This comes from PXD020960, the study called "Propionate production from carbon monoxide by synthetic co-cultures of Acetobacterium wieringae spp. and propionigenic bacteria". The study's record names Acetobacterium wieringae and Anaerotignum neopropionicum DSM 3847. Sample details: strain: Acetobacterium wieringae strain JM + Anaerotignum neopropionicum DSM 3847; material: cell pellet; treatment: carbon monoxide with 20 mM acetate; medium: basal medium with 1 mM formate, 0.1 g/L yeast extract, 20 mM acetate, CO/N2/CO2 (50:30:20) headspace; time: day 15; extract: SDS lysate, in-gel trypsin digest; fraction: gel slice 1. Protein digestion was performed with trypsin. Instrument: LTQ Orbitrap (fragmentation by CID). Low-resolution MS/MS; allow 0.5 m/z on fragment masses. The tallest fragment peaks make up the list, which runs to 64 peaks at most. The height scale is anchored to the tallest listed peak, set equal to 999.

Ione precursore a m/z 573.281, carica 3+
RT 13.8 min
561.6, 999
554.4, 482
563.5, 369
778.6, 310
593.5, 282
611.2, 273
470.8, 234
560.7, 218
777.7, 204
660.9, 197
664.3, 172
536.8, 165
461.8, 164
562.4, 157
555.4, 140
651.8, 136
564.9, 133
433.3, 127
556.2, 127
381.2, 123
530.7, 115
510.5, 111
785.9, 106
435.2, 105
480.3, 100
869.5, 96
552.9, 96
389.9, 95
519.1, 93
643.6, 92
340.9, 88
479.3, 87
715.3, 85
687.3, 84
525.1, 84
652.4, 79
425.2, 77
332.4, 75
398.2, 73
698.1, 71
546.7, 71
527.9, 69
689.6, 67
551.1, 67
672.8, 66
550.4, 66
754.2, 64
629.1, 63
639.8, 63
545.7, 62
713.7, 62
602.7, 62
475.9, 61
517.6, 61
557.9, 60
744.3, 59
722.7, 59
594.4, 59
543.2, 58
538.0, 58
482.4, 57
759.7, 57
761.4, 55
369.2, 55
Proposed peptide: QAVVVNSGNANAC[+57.0215]TGQK, 0.99
Modifications: carbamidomethylation on C13
Formula: C68H116N24O26S
Organism: Acetobacterium wieringae
Order not shown by the fragments: Q1-V4, V5-N6, S7-G8, T14-K17
Explained peaks: {"381.2": "b4-NH3", "389.9": "y7^2+", "398.2": "b4", "433.3": "y4", "435.2": "b9^2+", "470.8": "b10^2+", "479.3": "b5-H2O", "480.3": "b5-NH3", "482.4": "y9^2+", "527.9": "b11^2+", "554.4": "y11^2+", "563.5": "b12^2+", "593.5": "y5 or b6-H2O", "611.2": "b6 or y12^2+", "643.6": "b13^2+", "660.9": "y13^2+", "664.3": "y6", "761.4": "y7-NH3", "778.6": "y7", "869.5": "b9"}